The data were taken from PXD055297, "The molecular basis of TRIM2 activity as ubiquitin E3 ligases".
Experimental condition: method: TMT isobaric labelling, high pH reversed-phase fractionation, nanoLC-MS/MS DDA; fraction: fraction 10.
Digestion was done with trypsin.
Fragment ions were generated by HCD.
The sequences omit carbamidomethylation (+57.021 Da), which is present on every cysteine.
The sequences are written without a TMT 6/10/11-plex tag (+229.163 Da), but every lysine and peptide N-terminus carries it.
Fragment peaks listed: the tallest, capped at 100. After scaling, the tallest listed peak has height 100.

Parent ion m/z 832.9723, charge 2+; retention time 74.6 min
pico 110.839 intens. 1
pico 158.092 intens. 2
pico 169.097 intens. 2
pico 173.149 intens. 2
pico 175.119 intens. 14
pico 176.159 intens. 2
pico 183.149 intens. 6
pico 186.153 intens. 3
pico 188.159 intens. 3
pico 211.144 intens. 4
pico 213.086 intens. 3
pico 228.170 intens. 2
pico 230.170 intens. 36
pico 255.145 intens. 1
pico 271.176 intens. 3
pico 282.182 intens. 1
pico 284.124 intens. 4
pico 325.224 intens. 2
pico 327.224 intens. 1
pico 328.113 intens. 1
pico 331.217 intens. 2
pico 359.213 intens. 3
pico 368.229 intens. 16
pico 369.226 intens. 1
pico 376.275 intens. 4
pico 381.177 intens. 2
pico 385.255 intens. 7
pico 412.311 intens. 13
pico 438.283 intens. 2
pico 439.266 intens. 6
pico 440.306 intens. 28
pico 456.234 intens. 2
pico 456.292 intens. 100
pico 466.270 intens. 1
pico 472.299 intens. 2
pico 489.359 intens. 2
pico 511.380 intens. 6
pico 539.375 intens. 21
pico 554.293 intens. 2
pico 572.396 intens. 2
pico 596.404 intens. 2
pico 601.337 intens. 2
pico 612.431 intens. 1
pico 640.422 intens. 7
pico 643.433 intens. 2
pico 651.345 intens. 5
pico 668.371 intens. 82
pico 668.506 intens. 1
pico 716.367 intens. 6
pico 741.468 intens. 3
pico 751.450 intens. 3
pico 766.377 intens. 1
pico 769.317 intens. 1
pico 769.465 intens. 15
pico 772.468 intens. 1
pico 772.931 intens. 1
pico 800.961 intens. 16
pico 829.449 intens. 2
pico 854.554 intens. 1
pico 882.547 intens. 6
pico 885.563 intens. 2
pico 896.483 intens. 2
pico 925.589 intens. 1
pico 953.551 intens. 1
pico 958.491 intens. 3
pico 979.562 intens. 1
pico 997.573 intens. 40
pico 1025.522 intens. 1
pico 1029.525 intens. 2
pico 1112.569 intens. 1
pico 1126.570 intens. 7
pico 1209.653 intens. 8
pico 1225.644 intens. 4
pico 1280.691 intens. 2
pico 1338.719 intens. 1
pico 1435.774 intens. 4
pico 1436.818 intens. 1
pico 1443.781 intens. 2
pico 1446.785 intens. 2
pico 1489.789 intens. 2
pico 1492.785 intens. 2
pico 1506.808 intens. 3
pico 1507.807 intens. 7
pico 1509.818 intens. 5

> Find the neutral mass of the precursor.
Neutral mass = 2 × (m/z − 1.00728) = 1663.930 Da.

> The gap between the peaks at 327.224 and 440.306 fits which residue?
Subtraction gives 113.082, which matches the residue mass of leucine or isoleucine (L/I) (113.084).

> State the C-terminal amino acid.
Arginine (R)

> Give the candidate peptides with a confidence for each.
{"PLVTELDPDAPIR": 0.99}

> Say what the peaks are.
158.092 (y1-NH3), 169.097 (int(AP)), 175.119 (y1), 183.149 (int(PI-CO)), 211.144 (int(PI)), 213.086 (int(DP)), 230.170 (cleaved tag), 271.176 (y2-NH3), 282.182 (int(API)), 284.124 (int(PDA)), 327.224 (b1), 328.113 (int(DPD)), 368.229 (y3-NH3), 381.177 (int(PDAP)), 385.255 (y3), 412.311 (a2), 438.283 (y4-H2O), 439.266 (y4-NH3), 440.306 (b2), 456.292 (y4), 511.380 (a3), 539.375 (b3), 554.293 (y5-NH3), 612.431 (a4), 640.422 (b4), 651.345 (y6-NH3), 668.371 (y6), 741.468 (a5), 751.450 (b5-H2O), 766.377 (y7-NH3), 769.465 (b5), 854.554 (a6), 882.547 (b6), 896.483 (y8), 979.562 (b7-H2O), 997.573 (b7), 1025.522 (y9), 1126.570 (y10), 1209.653 (b9), 1225.644 (y11), 1280.691 (b10), 1338.719 (y12)

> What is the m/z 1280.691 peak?
m/z: 1280.691 | Ion: b10 | Description: the first 10 residues (PLVTELDPDA), charge 1+

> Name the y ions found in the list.
y1, y3, y4, y6, y8, y9, y10, y11 and y12.

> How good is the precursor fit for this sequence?
The calculated m/z comes out at 832.9747, for an error of -2.8 ppm.

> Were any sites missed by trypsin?
No missed cleavages.